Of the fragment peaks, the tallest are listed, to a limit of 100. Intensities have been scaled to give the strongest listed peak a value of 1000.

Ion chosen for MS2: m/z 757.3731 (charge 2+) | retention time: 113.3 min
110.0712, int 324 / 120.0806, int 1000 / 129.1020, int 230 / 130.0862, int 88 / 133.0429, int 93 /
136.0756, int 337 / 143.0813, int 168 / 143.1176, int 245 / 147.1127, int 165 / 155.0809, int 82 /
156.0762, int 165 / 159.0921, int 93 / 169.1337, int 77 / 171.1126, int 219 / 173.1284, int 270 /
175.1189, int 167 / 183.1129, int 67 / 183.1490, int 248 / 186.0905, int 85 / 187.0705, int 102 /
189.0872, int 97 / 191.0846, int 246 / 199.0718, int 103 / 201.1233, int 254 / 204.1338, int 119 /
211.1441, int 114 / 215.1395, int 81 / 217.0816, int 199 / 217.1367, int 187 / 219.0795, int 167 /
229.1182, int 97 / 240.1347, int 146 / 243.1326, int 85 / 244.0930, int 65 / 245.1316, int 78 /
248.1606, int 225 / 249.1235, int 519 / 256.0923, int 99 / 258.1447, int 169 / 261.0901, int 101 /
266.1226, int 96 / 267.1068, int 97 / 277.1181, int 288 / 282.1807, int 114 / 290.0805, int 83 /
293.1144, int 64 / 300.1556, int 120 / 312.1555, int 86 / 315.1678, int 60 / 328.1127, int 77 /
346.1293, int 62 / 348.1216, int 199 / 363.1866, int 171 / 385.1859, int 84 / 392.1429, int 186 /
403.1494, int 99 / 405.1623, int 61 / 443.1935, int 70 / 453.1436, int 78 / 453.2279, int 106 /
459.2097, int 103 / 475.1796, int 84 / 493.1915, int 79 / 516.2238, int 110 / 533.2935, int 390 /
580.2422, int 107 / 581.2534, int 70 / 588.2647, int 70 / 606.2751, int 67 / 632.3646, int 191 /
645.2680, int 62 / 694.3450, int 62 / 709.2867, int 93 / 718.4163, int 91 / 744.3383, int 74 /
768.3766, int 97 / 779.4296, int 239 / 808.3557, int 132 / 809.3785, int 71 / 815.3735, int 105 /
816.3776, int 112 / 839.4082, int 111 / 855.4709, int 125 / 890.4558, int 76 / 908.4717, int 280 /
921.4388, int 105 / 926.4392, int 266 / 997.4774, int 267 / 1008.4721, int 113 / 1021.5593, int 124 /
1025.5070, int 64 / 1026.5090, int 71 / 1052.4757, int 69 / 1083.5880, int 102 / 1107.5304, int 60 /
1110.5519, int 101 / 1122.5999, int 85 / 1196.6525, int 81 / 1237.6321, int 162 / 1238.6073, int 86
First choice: FEDTLEFVGIDTK (high, 99%)
PTMs: none
Monoisotopic mass: 1512.7348 Da
Error: -2.1 ppm
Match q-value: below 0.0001
Protein match: Cullin-4B (Cul4b, A2A432)
Location: 175-187
Species: Mus musculus
Peak assignments: imm. F (120.0806), y1-H2O (129.1020), y1-NH3 (130.0862), y1 (147.1127), y2 (248.1606), a2 (249.1235), b2 (277.1181), y3 (363.1866), b3 (392.1429), int(EDTL) (459.2097), b4-H2O (475.1796), b4 (493.1915), y5 (533.2935), b5-H2O (588.2647), b5 (606.2751), y6 (632.3646), y7 (779.4296), y8-H2O (890.4558), y8 (908.4717), y9 (1021.5593), y10 (1122.5999), y11 (1237.6321)

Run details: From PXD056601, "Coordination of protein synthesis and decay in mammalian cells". Source organism: Mus musculus. The proteins underwent trypsin digestion. Setup: Orbitrap Exploris 480, HCD.